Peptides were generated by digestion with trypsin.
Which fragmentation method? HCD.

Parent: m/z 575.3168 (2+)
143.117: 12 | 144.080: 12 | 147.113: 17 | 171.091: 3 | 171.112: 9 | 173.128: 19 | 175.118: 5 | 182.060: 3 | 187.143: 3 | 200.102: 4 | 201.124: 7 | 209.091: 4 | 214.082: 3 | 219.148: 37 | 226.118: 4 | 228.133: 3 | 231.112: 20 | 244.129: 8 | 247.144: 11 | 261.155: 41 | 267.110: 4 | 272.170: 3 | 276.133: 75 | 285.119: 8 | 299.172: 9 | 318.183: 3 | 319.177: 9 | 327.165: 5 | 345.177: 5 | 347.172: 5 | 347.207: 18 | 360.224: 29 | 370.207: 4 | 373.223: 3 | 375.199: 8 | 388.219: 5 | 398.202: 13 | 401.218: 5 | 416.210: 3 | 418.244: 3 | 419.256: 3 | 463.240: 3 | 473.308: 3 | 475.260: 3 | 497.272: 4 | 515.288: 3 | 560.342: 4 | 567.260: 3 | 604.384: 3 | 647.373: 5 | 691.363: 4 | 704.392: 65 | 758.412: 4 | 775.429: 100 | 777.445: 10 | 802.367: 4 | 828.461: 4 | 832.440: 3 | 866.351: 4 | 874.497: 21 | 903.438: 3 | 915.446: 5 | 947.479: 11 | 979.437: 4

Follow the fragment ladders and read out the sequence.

For precursor m/z 575.3168 and charge 2+: neutral mass 1148.619 Da.

y ladder (C-terminus first), start = water + proton (19.018):
y1 147.113: +128.095 = K
y2 261.155: +114.042 = N
y3 360.224: +99.069 = V
y4 473.308: +113.084 = L/I
y5 560.342: +87.034 = S
y6 647.373: +87.031 = S
y7 704.392: +57.019 = G
y8 775.429: +71.037 = A
y9 874.497: +99.068 = V
Remainder from the last y ion to MH+: 275.13 = a gap that fits F + Q, or K + M(+15.99) (order open)

b fragments, read from the N-terminus, starting with one proton (1.007):
b? 276.133: +275.126 = a gap that fits F + Q, or K + M(+15.99) (order open)
b? 375.199: +99.066 = V

Together the steps give [275.126 Da]VAGSSLVNK, with each open stretch written as its mass. Any L could be I.

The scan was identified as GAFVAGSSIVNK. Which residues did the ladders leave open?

Gap 275.126 -> GAF (275.127)
Peptide mass: 1148.619 Da (calculated).

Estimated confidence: firm
Matched peaks: 147.11 -> y1, 261.16 -> y2, 360.22 -> y3, 473.31 -> y4, 560.34 -> y5, 647.37 -> y6, 704.39 -> y7, 775.43 -> y8, 388.22 -> y8^2+, 874.50 -> y9, 276.13 -> b3, 375.20 -> b4, 244.13 -> y2-NH3, 347.21 -> a4, 143.12 -> int(VA-CO), 171.11 -> int(VA), 173.13 -> int(SI-CO), 201.12 -> int(SI), 219.15 -> int(FV-CO), 228.13 -> int(VAG), 247.14 -> int(FV), 318.18 -> int(AFV), 345.18 -> int(GSSI)